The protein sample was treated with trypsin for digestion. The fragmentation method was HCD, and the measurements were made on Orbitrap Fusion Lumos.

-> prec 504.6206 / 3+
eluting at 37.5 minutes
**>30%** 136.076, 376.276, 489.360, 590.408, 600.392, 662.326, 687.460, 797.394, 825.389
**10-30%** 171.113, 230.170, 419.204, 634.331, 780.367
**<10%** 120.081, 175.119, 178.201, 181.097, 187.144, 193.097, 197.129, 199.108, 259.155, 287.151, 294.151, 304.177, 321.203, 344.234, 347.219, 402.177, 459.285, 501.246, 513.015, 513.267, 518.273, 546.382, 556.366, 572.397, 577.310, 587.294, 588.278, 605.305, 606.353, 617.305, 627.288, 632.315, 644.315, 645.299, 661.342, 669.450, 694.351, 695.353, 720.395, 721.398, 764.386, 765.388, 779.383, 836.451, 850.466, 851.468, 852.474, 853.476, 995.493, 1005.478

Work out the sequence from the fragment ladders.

The precursor sits at m/z 504.6206 with charge 3+, so the neutral mass is 1510.840 Da.

From a start of water plus a proton (19.018), the y ions read from the C-terminal end:
y1 376.276: +357.258 = K(+229.16)
y2 489.360: +113.084 = L/I
y3 590.408: +101.048 = T
y4 687.460: +97.052 = P
Delta mass, final y ion to intact peptide (MH+): 824.39 = an unread stretch

b fragments, read from the N-terminus, starting with one proton (1.007):
b2 304.177: +303.170 = a gap, perhaps F + R
b3 419.204: +115.027 = D
b4 518.273: +99.069 = V
b5 605.305: +87.032 = S
b6 662.326: +57.021 = G
b7 825.389: +163.063 = Y

These steps get as far as [303.170]DVSGYPTLK[TMT6plex], leaving the gaps open. Mass does not tell L from I, so L stands for either.

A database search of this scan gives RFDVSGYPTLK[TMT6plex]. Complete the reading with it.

303.170 Da is RF, whose residues add up to 303.170.
Whole peptide: calculated 1510.835 Da, measured 1510.840.

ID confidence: high
Peak identities: 120.081 -> Imm-F; 136.076 -> Imm-Y; 171.113 -> internal PT-CO; 181.097 -> internal PT-H2O; 199.108 -> internal PT; 230.170 -> cleaved tag; 287.151 -> b2-NH3; 294.151 -> b5-H2O(2+); 304.177 -> b2; 344.234 -> y4(2+); 376.276 -> y1; 402.177 -> b3-NH3; 419.204 -> b3; 489.360 -> y2; 501.246 -> b4-NH3; 518.273 -> b4; 572.397 -> y3-H2O; 577.310 -> a5; 587.294 -> b5-H2O; 588.278 -> b5-NH3; 590.408 -> y3; 605.305 -> b5; 634.331 -> a6; 644.315 -> b6-H2O; 645.299 -> b6-NH3; 662.326 -> b6; 669.450 -> y4-H2O; 687.460 -> y4; 797.394 -> a7; 825.389 -> b7; 1005.478 -> b9-H2O